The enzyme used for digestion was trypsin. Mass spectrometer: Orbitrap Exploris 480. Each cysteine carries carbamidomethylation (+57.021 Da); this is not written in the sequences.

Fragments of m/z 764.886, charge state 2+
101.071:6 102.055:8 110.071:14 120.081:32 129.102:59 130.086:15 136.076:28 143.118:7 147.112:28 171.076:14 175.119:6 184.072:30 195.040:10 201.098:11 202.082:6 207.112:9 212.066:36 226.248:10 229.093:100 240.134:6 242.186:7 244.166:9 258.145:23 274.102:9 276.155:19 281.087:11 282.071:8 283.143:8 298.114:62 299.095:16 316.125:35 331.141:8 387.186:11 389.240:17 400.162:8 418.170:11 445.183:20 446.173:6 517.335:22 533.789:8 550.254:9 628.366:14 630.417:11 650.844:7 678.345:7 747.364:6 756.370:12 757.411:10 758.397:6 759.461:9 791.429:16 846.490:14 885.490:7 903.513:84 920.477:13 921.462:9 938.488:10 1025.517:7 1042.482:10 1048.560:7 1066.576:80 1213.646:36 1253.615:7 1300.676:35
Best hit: NNSFYGSELKIEK (very high, 99%)
Monoisotopic mass: 1527.7569 Da
Explained peaks: {"y1": 147.112, "y2": 276.155, "y3": 389.240, "y4": 517.335, "y5": 630.417, "y6": 759.461, "y7": 846.490, "y8": 903.513, "y9": 1066.576, "y9^2": 533.789, "y10": 1213.646, "y11": 1300.676, "y11^2": 650.844, "b2": 229.093, "b3": 316.125, "b11": 1253.615, "y1-18": 129.102, "y1-17": 130.086, "y2-18": 258.145, "y9-18": 1048.560, "b2-17": 212.066, "b3-18": 298.114, "b3-17": 299.095, "b4-18": 445.183, "a2": 201.098, "precursor-17^2": 756.370, "internal-NS-18": 184.072, "internal-NS": 202.082, "internal-LK": 242.186, "internal-GSE": 274.102, "internal-GSEL": 387.186, "imm. E": 102.055, "imm. F": 120.081, "imm. Y": 136.076}